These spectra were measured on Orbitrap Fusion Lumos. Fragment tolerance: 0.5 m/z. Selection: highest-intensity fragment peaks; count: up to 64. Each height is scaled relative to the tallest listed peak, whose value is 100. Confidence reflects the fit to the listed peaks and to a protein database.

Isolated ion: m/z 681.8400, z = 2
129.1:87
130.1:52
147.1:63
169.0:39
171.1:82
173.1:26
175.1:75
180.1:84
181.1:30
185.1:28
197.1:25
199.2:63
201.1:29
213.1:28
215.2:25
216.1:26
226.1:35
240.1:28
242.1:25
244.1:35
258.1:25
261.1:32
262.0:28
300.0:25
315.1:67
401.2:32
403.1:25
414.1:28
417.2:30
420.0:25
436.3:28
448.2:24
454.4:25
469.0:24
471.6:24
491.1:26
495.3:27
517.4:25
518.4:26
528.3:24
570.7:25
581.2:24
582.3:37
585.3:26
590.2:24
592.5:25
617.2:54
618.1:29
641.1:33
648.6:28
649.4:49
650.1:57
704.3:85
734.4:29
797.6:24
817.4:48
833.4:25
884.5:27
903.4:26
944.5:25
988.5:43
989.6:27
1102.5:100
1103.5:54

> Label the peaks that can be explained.
175.1 y1 +R; 417.2 y3 +IE; 617.2 y5 +AE; 704.3 y6 +S; 817.4 y7 +L; 988.5 y9 +GN; 1102.5 y10 +N; 261.1 b2 +IM[Oxidation]; 414.1 b4-H2O; 528.3 y4-H2O or b5-H2O; 989.6 y9 M+1; 1103.5 y10 M+1

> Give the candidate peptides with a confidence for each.
IM[Oxidation]NGNLSAEIER (confidence 99%)

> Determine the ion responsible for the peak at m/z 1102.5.
The peak at m/z 1102.5 is assigned to y10, which represents the last 10 residues (NGNLSAEIER), charge 1+.

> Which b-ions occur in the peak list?
b2.

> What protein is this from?
Apoptosis-stimulating of p53 protein 1 (Ppp1r13b, Q62415), residues 205 to 216.